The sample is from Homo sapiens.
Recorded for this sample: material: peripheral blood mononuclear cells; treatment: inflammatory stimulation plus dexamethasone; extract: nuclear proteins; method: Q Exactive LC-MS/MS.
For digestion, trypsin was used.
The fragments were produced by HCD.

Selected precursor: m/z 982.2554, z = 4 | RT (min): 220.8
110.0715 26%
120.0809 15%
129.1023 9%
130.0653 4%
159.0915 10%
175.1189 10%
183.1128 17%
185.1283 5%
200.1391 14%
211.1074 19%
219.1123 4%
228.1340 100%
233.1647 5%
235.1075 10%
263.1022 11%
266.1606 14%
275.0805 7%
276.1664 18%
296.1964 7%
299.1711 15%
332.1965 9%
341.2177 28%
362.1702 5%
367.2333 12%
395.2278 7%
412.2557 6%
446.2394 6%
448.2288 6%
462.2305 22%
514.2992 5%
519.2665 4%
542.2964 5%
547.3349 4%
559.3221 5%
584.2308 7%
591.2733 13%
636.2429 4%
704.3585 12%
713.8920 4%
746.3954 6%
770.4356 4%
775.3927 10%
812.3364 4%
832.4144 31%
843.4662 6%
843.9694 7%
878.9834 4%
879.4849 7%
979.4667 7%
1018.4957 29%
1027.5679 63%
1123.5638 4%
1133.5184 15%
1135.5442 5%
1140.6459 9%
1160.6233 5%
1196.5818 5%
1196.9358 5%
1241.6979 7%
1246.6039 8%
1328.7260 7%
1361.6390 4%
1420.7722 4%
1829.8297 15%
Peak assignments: 228.13: b2, 832.41: y8, 1018.50: y9, 341.22: b3, 110.07: H immonium, 462.23: y4, 211.11: b2-17, 276.17: y2, 120.08: F immonium, 1829.83: y16, 299.17: int(NLA), 1133.52: y10, 266.16: int(HK), 200.14: a2, 591.27: y5, 704.36: y6, 159.09: W immonium, 175.12: y1, 775.39: y7, 332.20: int(LAF), 1246.60: y11, 979.47: y17^2, 395.23: b4-17, 584.23: int(PENQD), 412.26: b4, 446.24: int(NLAF), 542.30: b5-17, 559.32: b5, 185.13: int(LA), 1361.64: y12, 219.11: int(AF), 547.33: int(PALHK)
Candidate: LNLAFIANLFNRYPALHKPENQDIDWGALEGETR, 99%
Precursor error: +0.3 ppm
Bond coverage: 17 of 33
Protein match: Plastin-2 (LCP1, P13796)
Location: 362-395
Protein's organism: Homo sapiens
Measured neutral mass: 3924.992 Da